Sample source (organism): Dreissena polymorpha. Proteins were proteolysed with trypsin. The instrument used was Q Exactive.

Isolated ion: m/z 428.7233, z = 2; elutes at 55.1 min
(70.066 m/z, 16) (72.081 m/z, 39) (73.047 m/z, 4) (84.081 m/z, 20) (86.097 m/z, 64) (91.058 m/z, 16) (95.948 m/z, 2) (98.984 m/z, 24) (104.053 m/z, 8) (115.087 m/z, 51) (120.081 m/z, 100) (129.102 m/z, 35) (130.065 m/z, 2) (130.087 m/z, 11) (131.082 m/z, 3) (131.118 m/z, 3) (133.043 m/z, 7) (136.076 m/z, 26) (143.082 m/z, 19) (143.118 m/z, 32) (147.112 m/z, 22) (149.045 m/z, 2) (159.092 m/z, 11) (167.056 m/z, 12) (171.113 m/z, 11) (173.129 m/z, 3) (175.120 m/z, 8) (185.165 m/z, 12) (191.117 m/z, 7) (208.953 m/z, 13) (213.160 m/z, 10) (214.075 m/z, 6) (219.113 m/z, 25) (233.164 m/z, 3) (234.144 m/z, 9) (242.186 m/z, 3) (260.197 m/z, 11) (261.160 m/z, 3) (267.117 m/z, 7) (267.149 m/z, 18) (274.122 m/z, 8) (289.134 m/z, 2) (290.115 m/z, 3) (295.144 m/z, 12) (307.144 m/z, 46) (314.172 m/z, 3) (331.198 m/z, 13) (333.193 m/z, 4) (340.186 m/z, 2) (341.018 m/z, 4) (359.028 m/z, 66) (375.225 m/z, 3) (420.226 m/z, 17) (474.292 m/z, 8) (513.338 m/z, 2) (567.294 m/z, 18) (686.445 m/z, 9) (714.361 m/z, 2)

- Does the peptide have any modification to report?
  Yes, it has carbamidomethylation on C6.

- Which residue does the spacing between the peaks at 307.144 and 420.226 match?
  They sit 113.082 apart, and that matches leucine or isoleucine (L/I) (residue mass 113.084).

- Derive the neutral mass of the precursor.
  By the relation M = (m/z − 1.00728) × 2, M is 855.432 Da.

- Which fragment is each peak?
  147.112 = y1 | 307.144 = y2 | 420.226 = y3 | 567.294 = y4 | 714.361 = y5 | 143.082 = b2 | 129.102 = y1-H2O | 130.087 = y1-NH3 | 289.134 = y2-H2O | 290.115 = y2-NH3 | 115.087 = a2 | 84.081 = immonium K-NH3 | 86.097 = immonium L/I | 120.081 = immonium F | 133.043 = immonium C(cam)

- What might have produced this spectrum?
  {"AAFFLC(cam)K": "99%"}

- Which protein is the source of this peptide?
  Dehydrogenase/reductase SDR family member 4 (DPMN_171390, A0A9D4E0C3), residues 145 to 151.